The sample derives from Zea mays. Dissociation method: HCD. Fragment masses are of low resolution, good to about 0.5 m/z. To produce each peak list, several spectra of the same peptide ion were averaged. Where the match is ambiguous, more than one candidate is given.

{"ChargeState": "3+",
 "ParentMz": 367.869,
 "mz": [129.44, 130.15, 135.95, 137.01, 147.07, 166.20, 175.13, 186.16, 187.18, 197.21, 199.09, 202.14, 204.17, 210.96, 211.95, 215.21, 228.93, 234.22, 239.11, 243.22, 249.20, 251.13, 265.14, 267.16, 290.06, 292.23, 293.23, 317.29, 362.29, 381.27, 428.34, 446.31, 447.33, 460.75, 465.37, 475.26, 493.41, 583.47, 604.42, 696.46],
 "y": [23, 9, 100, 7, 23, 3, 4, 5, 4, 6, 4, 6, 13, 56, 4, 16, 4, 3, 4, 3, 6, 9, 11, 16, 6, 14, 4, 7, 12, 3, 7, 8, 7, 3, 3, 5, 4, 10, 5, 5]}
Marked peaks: 147.07 = y1 +K; 204.17 = y2 +G; 317.29 = y3 +L; 446.31 = y4 +E; 583.47 = y5 +H; 292.23 = y5(2+); 696.46 = y6 +L; 130.15 = y1-NH3; 186.16 = y2-H2O; 251.13 = b4-H2O(2+); 265.14 = a2; 362.29 = prec-H2O(3+); 135.95 = imm(Y)
Call: YELLHELGK
Certainty: 99%
Modifications: none
Formula: C51H80N12O15
Calculated mass: 1100.5866 Da
Matched intensity: 51%
Bond coverage: 6 of 8